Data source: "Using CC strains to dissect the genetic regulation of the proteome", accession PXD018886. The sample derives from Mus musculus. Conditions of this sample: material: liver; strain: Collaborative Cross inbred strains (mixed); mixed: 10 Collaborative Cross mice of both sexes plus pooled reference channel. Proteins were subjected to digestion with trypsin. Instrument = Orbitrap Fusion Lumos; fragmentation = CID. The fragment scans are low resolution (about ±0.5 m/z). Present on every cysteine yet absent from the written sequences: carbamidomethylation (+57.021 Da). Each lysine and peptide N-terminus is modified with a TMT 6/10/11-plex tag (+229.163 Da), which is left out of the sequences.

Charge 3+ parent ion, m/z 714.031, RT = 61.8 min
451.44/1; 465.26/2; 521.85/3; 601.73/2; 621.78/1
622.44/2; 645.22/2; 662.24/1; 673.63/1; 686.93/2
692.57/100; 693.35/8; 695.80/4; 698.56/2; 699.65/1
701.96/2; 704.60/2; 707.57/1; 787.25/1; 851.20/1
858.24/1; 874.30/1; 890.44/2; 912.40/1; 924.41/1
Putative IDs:
* RPLWFICSGM[+15.9949]GTQWR (90%)
Modifications: oxidation on M10 | Formula: C94[13C]4H147N26[15N]O23S2 | Theoretical neutral mass: 2139.0709 Da | Bonds covered: 3 of 14 | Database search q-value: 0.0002 | From protein: Fatty acid synthase (Fasn, P19096) | Observed mass: 2139.071 Da
Fragment ions:
b6++	521.85
b7++	601.73
b8++	645.22